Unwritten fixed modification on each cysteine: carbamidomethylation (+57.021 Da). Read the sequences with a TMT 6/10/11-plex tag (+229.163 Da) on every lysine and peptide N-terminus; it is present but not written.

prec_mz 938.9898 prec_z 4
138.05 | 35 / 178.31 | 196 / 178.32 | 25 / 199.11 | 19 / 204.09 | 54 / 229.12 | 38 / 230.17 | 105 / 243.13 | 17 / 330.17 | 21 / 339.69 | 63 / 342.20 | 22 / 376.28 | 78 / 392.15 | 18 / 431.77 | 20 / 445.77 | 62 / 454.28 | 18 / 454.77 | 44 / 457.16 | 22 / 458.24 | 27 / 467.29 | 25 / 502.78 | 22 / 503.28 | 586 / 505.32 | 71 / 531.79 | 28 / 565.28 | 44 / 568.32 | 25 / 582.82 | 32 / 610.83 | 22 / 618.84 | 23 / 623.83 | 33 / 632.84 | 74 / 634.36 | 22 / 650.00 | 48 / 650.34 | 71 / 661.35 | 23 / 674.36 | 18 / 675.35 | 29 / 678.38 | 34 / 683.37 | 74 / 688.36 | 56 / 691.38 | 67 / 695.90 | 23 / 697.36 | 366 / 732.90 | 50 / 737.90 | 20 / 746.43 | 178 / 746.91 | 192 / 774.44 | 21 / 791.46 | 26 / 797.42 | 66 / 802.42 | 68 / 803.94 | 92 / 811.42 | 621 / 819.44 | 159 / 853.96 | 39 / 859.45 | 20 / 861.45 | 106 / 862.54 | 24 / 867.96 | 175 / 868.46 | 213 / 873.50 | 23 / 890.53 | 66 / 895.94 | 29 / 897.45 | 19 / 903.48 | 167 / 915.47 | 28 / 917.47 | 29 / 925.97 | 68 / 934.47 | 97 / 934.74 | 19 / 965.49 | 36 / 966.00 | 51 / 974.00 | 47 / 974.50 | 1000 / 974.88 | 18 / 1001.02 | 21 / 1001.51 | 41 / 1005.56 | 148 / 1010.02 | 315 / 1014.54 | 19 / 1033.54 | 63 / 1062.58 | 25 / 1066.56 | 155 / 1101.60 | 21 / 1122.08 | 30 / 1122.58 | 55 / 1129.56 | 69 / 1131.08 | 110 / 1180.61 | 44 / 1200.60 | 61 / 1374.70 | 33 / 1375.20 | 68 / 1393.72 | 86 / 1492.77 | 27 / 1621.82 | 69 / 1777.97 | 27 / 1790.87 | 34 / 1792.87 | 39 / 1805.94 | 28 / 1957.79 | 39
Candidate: RYEIVN(+0.98)GTTEVELAPEDDTKVDQGEEK (high, 99%)
Mods: deamidation on N6
Formula: C153[13C]12H265N36[15N]3O59
Precursor mass error: +1.4 ppm
Explained intensity: 82%
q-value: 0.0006
Identified fragments: y1 at 376.28 | y2 at 505.32 | y3 at 634.36 | y4 at 691.38 | y5 at 819.44 | y6 at 934.47 | y7 at 1033.54 | y8²⁺ at 695.90 | y9²⁺ at 746.43 | y10²⁺ at 803.94 | y11²⁺ at 861.45 | y12²⁺ at 925.97 | y13²⁺ at 974.50 | y13³⁺ at 650.00 | y14²⁺ at 1010.02 | y15²⁺ at 1066.56 | y16²⁺ at 1131.08 | y17²⁺ at 1180.61 | y21²⁺ at 1374.70 | b3 at 678.38 | b3²⁺ at 339.69 | b4 at 791.46 | b5 at 890.53 | b5²⁺ at 445.77 | b6 at 1005.56 | b6²⁺ at 503.28 | b7 at 1062.58 | b7²⁺ at 531.79 | b9²⁺ at 632.84 | b10 at 1393.72 | b10²⁺ at 697.36 | b11 at 1492.77 | b12 at 1621.82 | b12²⁺ at 811.42 | b13²⁺ at 867.96 | b14 at 1805.94 | b14²⁺ at 903.48 | y4-NH3 at 674.36 | y5-NH3 at 802.42 | y12-NH3²⁺ at 917.47 | y13-H2O²⁺ at 965.49 | y14-H2O²⁺ at 1001.02 | y14-NH3²⁺ at 1001.51 | y16-H2O²⁺ at 1122.08 | y16-NH3²⁺ at 1122.58 | b3-NH3 at 661.35 | b4-NH3 at 774.44 | b5-NH3 at 873.50 | b9-H2O²⁺ at 623.83 | b10-H2O²⁺ at 688.36 | b11-H2O²⁺ at 737.90 | b13-NH3²⁺ at 859.45 | a5 at 862.54 | a14 at 1777.97 | p-NH3⁴⁺ at 934.74 | int(EV) at 229.12 | int(EI) at 243.13 | int(TEV) at 330.17 | int(EIV) at 342.20 | int(PEDD) at 457.16 | int(PEDDTK) at 915.47 | whole tag at 230.17 | y13³⁺ iso1 at 650.34 | b13²⁺ iso1 at 868.46 | y13-H2O²⁺ iso1 at 966.00 | y21²⁺ iso1 at 1375.20

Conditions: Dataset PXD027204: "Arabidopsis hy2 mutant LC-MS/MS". Sample origin: Arabidopsis thaliana. Sample details: strain: Col-4; material: seedlings; genotype: wild type; medium: half-strength Murashige and Skoog, 1% sucrose, agar; fraction: 5. The peptides result from digestion with trypsin. Mass spectrometer Orbitrap Fusion Lumos, fragmentation HCD.